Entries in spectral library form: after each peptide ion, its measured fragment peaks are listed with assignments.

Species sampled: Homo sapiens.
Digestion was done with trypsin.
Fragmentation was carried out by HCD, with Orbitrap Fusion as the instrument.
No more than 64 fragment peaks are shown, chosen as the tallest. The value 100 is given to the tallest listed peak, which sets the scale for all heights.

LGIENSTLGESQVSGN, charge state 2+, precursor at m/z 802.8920
mz = 277.116 | y = 100 | id = y3
mz = 190.083 | y = 87 | id = y2
mz = 173.056 | y = 70 | id = y2-NH3
mz = 216.099 | y = 63 | id = internal-SQ
mz = 175.120 | y = 40
mz = 1014.514 | y = 39 | id = b10
mz = 376.184 | y = 36 | id = y4
mz = 260.089 | y = 32 | id = y3-NH3
mz = 697.355 | y = 31 | id = b7-H2O
mz = 1229.608 | y = 27 | id = b12
mz = 187.072 | y = 26 | id = internal-GE
mz = 715.367 | y = 26 | id = b7
mz = 810.440 | y = 26 | id = b8-H2O
mz = 315.168 | y = 25 | id = internal-SQV
mz = 501.232 | y = 23
mz = 698.343 | y = 22 | id = b7-NH3
mz = 1211.595 | y = 22 | id = b12-H2O
mz = 828.451 | y = 21 | id = b8
mz = 187.109 | y = 20 | id = internal-VS
mz = 1083.538 | y = 19 | id = b11-H2O
mz = 614.318 | y = 19 | id = b6
mz = 413.241 | y = 19 | id = b4
mz = 680.331 | y = 19
mz = 811.429 | y = 19 | id = b8-NH3
mz = 793.412 | y = 18
mz = 527.286 | y = 17 | id = b5
mz = 885.477 | y = 17 | id = b9
mz = 997.492 | y = 16 | id = b10-NH3
mz = 758.497 | y = 16
mz = 485.311 | y = 16
mz = 215.140 | y = 16 | id = internal-TL
mz = 171.113 | y = 15 | id = b2
mz = 591.275 | y = 15 | id = y6
mz = 201.124 | y = 15
mz = 226.119 | y = 14
mz = 777.339 | y = 14 | id = y8
mz = 284.198 | y = 14 | id = b3
mz = 300.157 | y = 14 | id = internal-GIE
mz = 159.092 | y = 14
mz = 792.430 | y = 14
mz = 484.206 | y = 14
mz = 228.135 | y = 14 | id = internal-QV
mz = 679.345 | y = 14
mz = 996.507 | y = 13 | id = b10-H2O
mz = 1118.572 | y = 13
mz = 415.174 | y = 13
mz = 1101.554 | y = 13 | id = b11
mz = 159.114 | y = 13 | id = internal-VS-CO
mz = 240.135 | y = 12
mz = 402.165 | y = 12 | id = internal-GESQ
mz = 1319.652 | y = 12
mz = 1076.625 | y = 12
mz = 979.480 | y = 12
mz = 473.236 | y = 11
mz = 597.289 | y = 11 | id = b6-NH3
mz = 784.431 | y = 11
mz = 244.167 | y = 11
mz = 569.298 | y = 11
mz = 200.140 | y = 11 | id = internal-QV-CO
mz = 169.098 | y = 11 | id = internal-VS-H2O
mz = 384.154 | y = 11
mz = 584.266 | y = 10
mz = 483.222 | y = 10
mz = 186.088 | y = 10
Match confidence: 99%

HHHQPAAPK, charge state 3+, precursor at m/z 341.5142
mz = 359.030 | y = 100
mz = 247.053 | y = 84
mz = 110.072 | y = 30 | id = imm(H)
mz = 244.167 | y = 25 | id = y2
mz = 394.175 | y = 24 | id = b3-H2O
mz = 275.126 | y = 15 | id = b2
mz = 215.110 | y = 14
mz = 483.295 | y = 14 | id = y5
mz = 227.046 | y = 13
mz = 129.103 | y = 11 | id = y1-H2O
mz = 270.626 | y = 10 | id = b4 2+
mz = 245.057 | y = 9
mz = 186.019 | y = 8
mz = 412.186 | y = 8 | id = b3
mz = 354.672 | y = 8 | id = b6 2+
mz = 324.988 | y = 7
mz = 147.113 | y = 7 | id = y1
mz = 168.009 | y = 7
mz = 315.204 | y = 6 | id = y3
mz = 240.135 | y = 6 | id = internal-PAA
mz = 390.190 | y = 5 | id = b7 2+
mz = 169.098 | y = 5
mz = 540.246 | y = 5 | id = b4
mz = 242.151 | y = 5 | id = y5 2+
mz = 386.241 | y = 5 | id = y4
mz = 256.629 | y = 5
mz = 130.087 | y = 4 | id = y1-NH3
mz = 226.156 | y = 4 | id = y2-H2O
mz = 381.676 | y = 4 | id = b7-NH3 2+
mz = 258.100 | y = 4
mz = 346.157 | y = 4 | id = b6-NH3 2+
mz = 323.900 | y = 3
mz = 202.051 | y = 3
mz = 431.179 | y = 3
mz = 141.103 | y = 3
mz = 228.030 | y = 3
mz = 319.153 | y = 3 | id = b5 2+
mz = 265.063 | y = 3
mz = 192.599 | y = 2
mz = 116.071 | y = 2
mz = 175.120 | y = 2
mz = 115.087 | y = 2
mz = 266.126 | y = 2
mz = 297.176 | y = 2
mz = 246.041 | y = 2
mz = 335.841 | y = 2 | id = precursor-NH3 3+
mz = 367.680 | y = 2
mz = 296.641 | y = 2
mz = 252.135 | y = 2
mz = 247.131 | y = 2 | id = a2
mz = 374.710 | y = 2 | id = y7 2+
mz = 779.374 | y = 2 | id = b7
mz = 288.204 | y = 2
mz = 594.331 | y = 2 | id = y6-NH3
mz = 303.121 | y = 1
mz = 390.247 | y = 1
mz = 206.597 | y = 1 | id = b3 2+
mz = 403.186 | y = 1 | id = internal-HHQ
mz = 332.161 | y = 1
mz = 333.174 | y = 1
mz = 376.192 | y = 1
mz = 642.318 | y = 1
mz = 399.061 | y = 1
mz = 350.182 | y = 1
Match confidence: 99%

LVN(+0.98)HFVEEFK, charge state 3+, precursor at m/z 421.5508
mz = 672.407 | y = 100
mz = 472.290 | y = 92
mz = 185.166 | y = 89 | id = a2
mz = 628.419 | y = 68
mz = 798.406 | y = 61 | id = y6
mz = 143.119 | y = 50
mz = 743.444 | y = 42
mz = 147.113 | y = 41 | id = y1
mz = 171.114 | y = 39
mz = 571.360 | y = 39
mz = 294.183 | y = 36 | id = y2
mz = 175.120 | y = 32
mz = 225.099 | y = 30
mz = 173.129 | y = 26
mz = 500.358 | y = 24
mz = 136.076 | y = 24
mz = 651.337 | y = 23 | id = y5
mz = 468.236 | y = 22 | id = y7 2+
mz = 525.750 | y = 22 | id = y8 2+
mz = 156.077 | y = 22
mz = 213.161 | y = 21 | id = b2
mz = 363.220 | y = 21
mz = 516.745 | y = 20 | id = y8-H2O 2+
mz = 552.268 | y = 17 | id = y4
mz = 197.129 | y = 17
mz = 727.485 | y = 15
mz = 322.189 | y = 15
mz = 254.151 | y = 15
mz = 725.433 | y = 14
mz = 255.146 | y = 13
mz = 253.095 | y = 13
mz = 201.124 | y = 13
mz = 575.282 | y = 12 | id = y9 2+
mz = 566.281 | y = 11 | id = y9-H2O 2+
mz = 757.316 | y = 10
mz = 515.263 | y = 9
mz = 327.701 | y = 9
mz = 183.114 | y = 9
mz = 387.273 | y = 9
mz = 281.089 | y = 9
mz = 747.385 | y = 9
mz = 400.162 | y = 9 | id = internal-N(+0.98)HF
mz = 270.146 | y = 9
mz = 376.194 | y = 8
mz = 611.393 | y = 8
mz = 325.224 | y = 8
mz = 272.174 | y = 8
mz = 305.706 | y = 8
mz = 215.140 | y = 8
mz = 352.163 | y = 8 | id = internal-VN(+0.98)H
mz = 249.125 | y = 8
mz = 235.084 | y = 8
mz = 462.300 | y = 8
mz = 499.233 | y = 8 | id = internal-VN(+0.98)HF
mz = 272.161 | y = 8
mz = 259.094 | y = 7
mz = 228.136 | y = 7
mz = 412.755 | y = 7
mz = 164.083 | y = 7
mz = 385.257 | y = 7
mz = 435.273 | y = 7
mz = 405.216 | y = 7 | id = y3-H2O
mz = 856.390 | y = 7
mz = 1050.495 | y = 7 | id = y8
Match confidence: 99%